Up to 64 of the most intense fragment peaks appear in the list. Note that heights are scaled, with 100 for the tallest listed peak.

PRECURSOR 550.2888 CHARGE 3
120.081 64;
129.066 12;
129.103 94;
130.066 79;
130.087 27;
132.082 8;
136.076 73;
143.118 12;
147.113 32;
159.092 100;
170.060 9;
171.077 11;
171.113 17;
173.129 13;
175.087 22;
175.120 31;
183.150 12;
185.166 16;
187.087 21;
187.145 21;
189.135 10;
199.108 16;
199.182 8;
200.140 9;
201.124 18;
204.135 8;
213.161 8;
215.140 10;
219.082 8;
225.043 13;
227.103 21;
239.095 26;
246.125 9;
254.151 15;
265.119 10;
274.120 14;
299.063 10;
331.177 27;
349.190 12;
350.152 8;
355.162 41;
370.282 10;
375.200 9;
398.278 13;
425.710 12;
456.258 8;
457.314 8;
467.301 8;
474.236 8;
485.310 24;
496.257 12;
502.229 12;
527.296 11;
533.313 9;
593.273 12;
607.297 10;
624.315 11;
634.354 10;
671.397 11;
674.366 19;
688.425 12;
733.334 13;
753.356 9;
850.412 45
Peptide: KVGISWQPEQFW[+15.9949]K
Estimated confidence: very likely
Elemental formula: C79H113N19O20 | Intensity explained: 44% | Backbone bonds with an ion: 8 of 12 | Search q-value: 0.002 | Measured neutral mass: 1647.845 Da
Identified fragments:
m/z 120.081: imm F
m/z 129.103: y1-H2O+
m/z 130.087: y1-NH3+
m/z 147.113: y1+
m/z 159.092: imm W
m/z 331.177: y2-H2O+
m/z 349.190: y2+
m/z 355.162: internal QPE
m/z 370.282: a4+
m/z 398.278: b4+
m/z 425.710: y6++
m/z 457.314: a5+
m/z 467.301: b5-H2O+
m/z 485.310: b5+
m/z 496.257: y3+
m/z 502.229: internal PEQF
m/z 624.315: y4+
m/z 753.356: y5+
m/z 850.412: y6+

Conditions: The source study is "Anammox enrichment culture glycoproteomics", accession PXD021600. Species in the dataset: Candidatus Kuenenia stuttgartensis and Candidatus Brocadia sapporoensis. Experimental condition: material: enrichment culture biomass. The peptides result from digestion with trypsin. The mass spectrometer used was Q Exactive, with HCD as the fragmentation method.